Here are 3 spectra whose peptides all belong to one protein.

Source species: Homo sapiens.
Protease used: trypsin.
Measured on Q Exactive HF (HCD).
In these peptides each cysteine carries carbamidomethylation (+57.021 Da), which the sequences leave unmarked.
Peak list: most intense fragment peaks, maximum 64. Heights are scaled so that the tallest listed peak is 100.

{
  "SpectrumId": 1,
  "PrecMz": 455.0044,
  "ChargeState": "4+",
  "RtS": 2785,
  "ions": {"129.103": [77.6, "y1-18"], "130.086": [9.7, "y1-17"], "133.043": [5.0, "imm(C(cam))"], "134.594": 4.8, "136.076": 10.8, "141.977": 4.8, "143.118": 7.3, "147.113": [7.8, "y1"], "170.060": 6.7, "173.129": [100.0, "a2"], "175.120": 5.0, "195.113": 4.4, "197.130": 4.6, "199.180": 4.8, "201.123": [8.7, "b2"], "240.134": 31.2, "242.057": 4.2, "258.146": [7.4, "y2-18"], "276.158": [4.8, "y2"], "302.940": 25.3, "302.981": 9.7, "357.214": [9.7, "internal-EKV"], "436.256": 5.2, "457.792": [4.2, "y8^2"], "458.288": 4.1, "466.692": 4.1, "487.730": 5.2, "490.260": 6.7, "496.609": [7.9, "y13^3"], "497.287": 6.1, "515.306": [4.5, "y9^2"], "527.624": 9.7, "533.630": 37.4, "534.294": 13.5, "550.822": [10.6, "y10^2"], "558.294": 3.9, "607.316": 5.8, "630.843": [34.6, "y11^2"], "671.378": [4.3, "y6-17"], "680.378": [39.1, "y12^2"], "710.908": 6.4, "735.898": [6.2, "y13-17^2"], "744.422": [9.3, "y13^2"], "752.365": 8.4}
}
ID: SLEKVCADLIRGAKEK
Confidence: confident, 99%

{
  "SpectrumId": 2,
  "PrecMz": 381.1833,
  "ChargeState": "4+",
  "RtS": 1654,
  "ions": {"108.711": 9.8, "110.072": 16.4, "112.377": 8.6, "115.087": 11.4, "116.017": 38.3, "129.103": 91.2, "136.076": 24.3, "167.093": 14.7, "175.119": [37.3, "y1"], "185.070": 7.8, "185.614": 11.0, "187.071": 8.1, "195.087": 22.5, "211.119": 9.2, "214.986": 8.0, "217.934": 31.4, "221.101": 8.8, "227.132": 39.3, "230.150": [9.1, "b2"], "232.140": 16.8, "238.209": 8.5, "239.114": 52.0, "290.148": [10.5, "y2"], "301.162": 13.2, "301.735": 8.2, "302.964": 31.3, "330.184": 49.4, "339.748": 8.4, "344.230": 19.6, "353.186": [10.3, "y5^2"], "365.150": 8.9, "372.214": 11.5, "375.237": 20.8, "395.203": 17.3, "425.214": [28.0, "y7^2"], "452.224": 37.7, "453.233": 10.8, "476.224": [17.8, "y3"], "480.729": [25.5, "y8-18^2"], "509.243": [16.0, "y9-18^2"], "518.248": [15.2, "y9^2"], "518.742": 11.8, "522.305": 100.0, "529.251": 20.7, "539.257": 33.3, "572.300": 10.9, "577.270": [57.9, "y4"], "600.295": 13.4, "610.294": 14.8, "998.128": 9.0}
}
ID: KTPCGEGSKTWDR
Confidence: confident, 99%
Probably mixed in: SGRPMASGYGR (3+, m/z 380.19): y2 232.140; b3 301.162; y3 395.203; y4 452.224; b5 529.251; y5 539.257; b6 600.295; y6 610.294

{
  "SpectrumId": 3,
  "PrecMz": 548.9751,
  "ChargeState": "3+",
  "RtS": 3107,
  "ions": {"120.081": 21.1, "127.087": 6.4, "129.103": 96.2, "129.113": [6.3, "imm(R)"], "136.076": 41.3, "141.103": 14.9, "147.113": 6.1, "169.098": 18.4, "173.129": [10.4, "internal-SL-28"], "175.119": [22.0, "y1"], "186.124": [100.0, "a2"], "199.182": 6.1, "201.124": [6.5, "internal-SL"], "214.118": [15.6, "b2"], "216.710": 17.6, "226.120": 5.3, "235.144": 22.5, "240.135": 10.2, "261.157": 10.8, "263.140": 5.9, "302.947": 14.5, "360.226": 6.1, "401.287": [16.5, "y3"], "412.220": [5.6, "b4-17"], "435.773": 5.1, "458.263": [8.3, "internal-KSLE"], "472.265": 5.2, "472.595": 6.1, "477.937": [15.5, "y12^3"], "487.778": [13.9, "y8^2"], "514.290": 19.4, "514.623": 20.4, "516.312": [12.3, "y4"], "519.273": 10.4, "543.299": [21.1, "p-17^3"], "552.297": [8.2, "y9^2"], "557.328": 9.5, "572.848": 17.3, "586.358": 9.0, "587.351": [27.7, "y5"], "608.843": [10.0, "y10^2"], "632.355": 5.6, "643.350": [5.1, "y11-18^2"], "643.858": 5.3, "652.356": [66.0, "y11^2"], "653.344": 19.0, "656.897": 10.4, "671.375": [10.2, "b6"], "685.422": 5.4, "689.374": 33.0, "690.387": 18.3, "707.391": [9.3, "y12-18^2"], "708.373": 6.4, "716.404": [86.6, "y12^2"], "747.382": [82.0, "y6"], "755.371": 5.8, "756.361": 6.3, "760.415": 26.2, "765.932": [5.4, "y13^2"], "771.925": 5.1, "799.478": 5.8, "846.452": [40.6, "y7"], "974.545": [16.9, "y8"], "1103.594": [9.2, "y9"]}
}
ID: NVKSLEKVCADLIR
Confidence: confident, 99%

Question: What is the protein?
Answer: Small ribosomal subunit protein uS10 (RPS20, P60866).

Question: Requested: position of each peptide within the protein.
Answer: NVKSLEKVCADLIR (28-41), SLEKVCADLIRGAKEK (31-46), KTPCGEGSKTWDR (67-79).

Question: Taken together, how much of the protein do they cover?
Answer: Together they cover 32 out of 119 residues (27%).